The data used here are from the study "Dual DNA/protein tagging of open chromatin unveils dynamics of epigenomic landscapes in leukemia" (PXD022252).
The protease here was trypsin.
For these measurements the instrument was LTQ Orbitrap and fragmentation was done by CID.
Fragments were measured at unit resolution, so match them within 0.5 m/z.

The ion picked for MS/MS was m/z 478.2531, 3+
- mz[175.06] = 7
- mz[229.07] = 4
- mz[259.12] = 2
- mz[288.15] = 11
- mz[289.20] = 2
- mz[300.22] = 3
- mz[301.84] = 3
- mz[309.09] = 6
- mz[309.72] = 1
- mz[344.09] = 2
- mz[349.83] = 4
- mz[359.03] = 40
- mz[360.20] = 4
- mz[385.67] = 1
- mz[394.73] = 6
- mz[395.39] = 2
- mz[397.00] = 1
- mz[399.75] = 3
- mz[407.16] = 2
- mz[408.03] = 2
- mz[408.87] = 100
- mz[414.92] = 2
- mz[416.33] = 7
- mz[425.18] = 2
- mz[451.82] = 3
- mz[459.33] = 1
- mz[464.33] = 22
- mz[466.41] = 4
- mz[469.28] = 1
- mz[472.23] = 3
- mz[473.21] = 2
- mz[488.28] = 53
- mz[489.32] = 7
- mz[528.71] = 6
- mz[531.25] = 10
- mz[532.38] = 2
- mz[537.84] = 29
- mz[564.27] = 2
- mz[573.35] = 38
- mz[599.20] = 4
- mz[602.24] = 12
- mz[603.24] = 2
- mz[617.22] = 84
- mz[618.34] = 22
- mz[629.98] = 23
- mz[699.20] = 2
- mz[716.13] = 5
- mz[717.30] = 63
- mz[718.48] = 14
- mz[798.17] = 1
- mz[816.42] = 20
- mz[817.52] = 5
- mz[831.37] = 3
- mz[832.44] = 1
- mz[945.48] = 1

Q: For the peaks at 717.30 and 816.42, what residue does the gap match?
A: The gap comes to 99.12. The residue that fits is valine (V), residue mass 99.07.

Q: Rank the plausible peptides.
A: [+229.1629]-ATEADVEEALR (confidence 0.99)

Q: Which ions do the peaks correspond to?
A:
175.06: y1
288.15: y2
300.22: y5-H2O++
309.09: y5++
399.75: b6-H2O++
407.16: y7-H2O++
408.87: b6++
416.33: y7++
451.82: y8++
464.33: b7-H2O++
472.23: precursor-H2O+++
488.28: y4
489.32: y4 M+1
528.71: b8-H2O++
531.25: b3
532.38: b3 M+1
537.84: b8++
573.35: b9++
602.24: b4
603.24: b4 M+1
617.22: y5
618.34: y5 M+1
629.98: b10++
717.30: b5
718.48: b5 M+1
816.42: b6
817.52: b6 M+1
831.37: y7
832.44: y7 M+1

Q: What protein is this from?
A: DNA replication licensing factor MCM5 (MCM5, P33992), residues 632 to 642.

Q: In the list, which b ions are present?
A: b3, b4, b5, b6, b8, b9 and b10.

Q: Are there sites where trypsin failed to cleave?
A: Zero missed sites.